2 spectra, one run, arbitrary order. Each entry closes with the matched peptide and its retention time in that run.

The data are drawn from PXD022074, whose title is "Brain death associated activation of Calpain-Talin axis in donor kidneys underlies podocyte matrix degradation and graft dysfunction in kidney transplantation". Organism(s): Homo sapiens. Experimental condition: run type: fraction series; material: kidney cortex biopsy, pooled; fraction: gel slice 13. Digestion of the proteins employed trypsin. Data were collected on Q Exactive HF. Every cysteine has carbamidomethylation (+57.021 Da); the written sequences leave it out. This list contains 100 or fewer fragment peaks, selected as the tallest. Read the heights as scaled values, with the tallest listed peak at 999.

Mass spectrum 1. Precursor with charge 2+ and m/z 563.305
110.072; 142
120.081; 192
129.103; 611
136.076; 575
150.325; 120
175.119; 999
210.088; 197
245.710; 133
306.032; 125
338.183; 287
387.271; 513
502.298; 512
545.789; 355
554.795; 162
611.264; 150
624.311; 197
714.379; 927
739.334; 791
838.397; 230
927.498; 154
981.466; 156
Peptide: [Acetyl]-RNVPDDVLR [0.85]; alternatively something unlisted [0.15]
Interpreted peaks: 175.119 [y1] | 387.271 [y3] | 502.298 [y4] | 554.795 [precursor-NH3(2+)] | 624.311 [b5] | 714.379 [y6] | 739.334 [b6] | 838.397 [b7] | 927.498 [y8]
Elution time: 38.4 minutes

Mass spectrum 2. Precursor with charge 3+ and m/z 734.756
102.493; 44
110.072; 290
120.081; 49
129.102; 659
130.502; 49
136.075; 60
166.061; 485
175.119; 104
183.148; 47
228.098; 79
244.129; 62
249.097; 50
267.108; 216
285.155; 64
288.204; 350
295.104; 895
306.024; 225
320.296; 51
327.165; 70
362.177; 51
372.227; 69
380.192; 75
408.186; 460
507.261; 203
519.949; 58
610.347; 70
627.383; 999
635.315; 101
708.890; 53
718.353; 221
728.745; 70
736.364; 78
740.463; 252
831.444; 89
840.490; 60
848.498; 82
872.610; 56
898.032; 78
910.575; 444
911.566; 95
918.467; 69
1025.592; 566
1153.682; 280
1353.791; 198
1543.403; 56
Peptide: [Formyl]-HEIVQTLSLKDGLIPLEIR [0.90]
Interpreted peaks: 110.072 [immonium H] | 166.061 [b1] | 175.119 [y1] | 244.129 [int. KD] | 267.108 [a2] | 288.204 [y2] | 295.104 [b2] | 380.192 [a3] | 408.186 [b3] | 507.261 [b4] | 610.347 [y5-NH3] | 627.383 [y5] | 635.315 [b5] | 718.353 [b6-H2O] | 728.745 [precursor-H2O(3+)] | 736.364 [b6] | 740.463 [y6] | 831.444 [b7-H2O] | 848.498 [y15(2+)] | 898.032 [y16(2+)] | 910.575 [y8] | 918.467 [b8-H2O] | 1025.592 [y9] | 1153.682 [y10] | 1353.791 [y12]
Elution time: 66.6 minutes